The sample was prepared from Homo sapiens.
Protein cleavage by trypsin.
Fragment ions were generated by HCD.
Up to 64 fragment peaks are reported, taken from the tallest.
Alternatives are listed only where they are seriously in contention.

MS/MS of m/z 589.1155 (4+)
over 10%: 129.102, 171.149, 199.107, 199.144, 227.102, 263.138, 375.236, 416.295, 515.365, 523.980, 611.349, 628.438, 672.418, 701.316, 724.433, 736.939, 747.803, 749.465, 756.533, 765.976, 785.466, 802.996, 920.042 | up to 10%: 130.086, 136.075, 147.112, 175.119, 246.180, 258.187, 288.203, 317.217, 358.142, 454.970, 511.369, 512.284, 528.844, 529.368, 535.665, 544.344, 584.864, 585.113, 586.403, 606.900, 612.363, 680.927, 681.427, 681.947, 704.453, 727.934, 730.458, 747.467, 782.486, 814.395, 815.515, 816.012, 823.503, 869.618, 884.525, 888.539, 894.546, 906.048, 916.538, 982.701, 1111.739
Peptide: (+42.01)-AELRVLVAVKRVIDYAVKIR (confidence 99%)
PTMs: acetylation on the N-terminus | Elemental formula: C108H189N31O27 | Intensity explained: 39% | Cleavages seen: 14 of 19 | Source protein: Electron transfer flavoprotein subunit beta (ETFB, P38117) | Protein positions: 2-21 | Taxon: Homo sapiens
Fragment assignments: b14++ at 802.996, y3 at 416.295, y6++ at 375.236, y4 at 515.365, y13++ at 765.976, b5 at 611.349, b6 at 724.433, y6 at 749.465, b16++ at 920.042, y19+++ iso1 at 747.803, y5 at 586.403, b4 at 512.284, y14++ iso1 at 816.012, y12++ at 730.458, b14+++ at 535.665, b7 at 823.503, y1 at 175.119, y2 at 288.203, y14++ at 815.515, y19+++ at 747.467, immonium Y at 136.075, prec-NH3++++ iso1 at 585.113, y11++ iso1 at 681.427, prec-NH3++++ at 584.864, b8 at 894.546, y11++ at 680.927, y4++ at 258.187, y18+++ at 704.453, b15++ at 884.525